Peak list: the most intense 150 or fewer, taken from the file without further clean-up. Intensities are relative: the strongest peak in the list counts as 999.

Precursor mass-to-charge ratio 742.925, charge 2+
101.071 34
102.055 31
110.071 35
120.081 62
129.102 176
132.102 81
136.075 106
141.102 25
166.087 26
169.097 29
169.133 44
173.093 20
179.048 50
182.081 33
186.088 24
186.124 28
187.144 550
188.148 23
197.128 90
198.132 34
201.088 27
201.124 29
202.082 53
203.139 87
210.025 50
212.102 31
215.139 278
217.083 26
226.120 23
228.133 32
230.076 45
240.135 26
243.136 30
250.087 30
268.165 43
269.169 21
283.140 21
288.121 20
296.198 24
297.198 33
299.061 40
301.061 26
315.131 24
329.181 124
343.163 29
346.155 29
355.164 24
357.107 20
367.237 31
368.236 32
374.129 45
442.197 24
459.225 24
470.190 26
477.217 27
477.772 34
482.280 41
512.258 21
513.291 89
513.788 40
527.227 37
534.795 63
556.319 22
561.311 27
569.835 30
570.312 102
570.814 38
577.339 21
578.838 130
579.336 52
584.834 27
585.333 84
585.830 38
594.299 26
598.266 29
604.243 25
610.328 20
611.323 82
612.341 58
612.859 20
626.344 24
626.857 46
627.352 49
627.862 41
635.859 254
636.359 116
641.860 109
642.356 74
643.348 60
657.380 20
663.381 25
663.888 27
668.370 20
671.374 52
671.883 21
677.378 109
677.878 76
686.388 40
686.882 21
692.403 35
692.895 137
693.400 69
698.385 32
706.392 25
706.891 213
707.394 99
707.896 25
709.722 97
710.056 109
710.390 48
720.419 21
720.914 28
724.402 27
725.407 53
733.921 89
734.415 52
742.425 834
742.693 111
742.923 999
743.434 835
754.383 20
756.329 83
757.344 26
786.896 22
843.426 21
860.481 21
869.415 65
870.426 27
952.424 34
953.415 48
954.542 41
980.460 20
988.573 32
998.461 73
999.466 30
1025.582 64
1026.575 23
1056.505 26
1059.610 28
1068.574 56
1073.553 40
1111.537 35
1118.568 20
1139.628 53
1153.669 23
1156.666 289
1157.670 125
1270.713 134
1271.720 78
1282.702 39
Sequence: TINPAKRITASEAL
Assignment confidence: strong
Not ruled out: TINPSKRITAAEAL (very weak)
More than one sequence is compatible with the scan.
Formula: C64H113N19O21
Backbone bonds with an ion: 9 of 13
Protein: Calcium/calmodulin-dependent protein kinase type II subunit delta (CAMK2D, Q13557)
Residues whose order the peaks leave open: R7-S11
Fragment annotation (top candidate): imm E 102.055 | y1 132.102 | int PA-CO 141.102 | int PA 169.097 | int TA 173.093 | a2 187.144 | a2 M+1 188.148 | b2-H2O 197.128 | int EA 201.088 | y2 203.139 | int NP 212.102 | b2 215.139 | int SE 217.083 | int IN 228.133 | int NPA 283.140 | int ASE 288.121 | b3 329.181 | y11-H2O^2+ 569.835 | b11^2+ 577.339 | y11^2+ 578.838 | y11^2+ M+1 579.336 | y12-H2O^2+ 626.857 | y12-NH3^2+ 627.352 | y12^2+ 635.859 | y12^2+ M+1 636.359 | b12^2+ 641.860 | b12^2+ M+1 642.356 | b13-H2O^2+ 668.370 | b13^2+ 677.378 | b13^2+ M+1 677.878 | y13^2+ 692.403 | p-H2O^2+ 733.921 | p^2+ 742.923 | y8 860.481 | y9 988.573 | y10 1059.610 | y11-NH3 1139.628 | b11 1153.669 | y11 1156.666 | y11 M+1 1157.670 | y12 1270.713 | y12 M+1 1271.720 | b12 1282.702

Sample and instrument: Source organism: Homo sapiens. The digest was prepared with chymotrypsin. Instrument: Q Exactive Plus (fragmentation by HCD).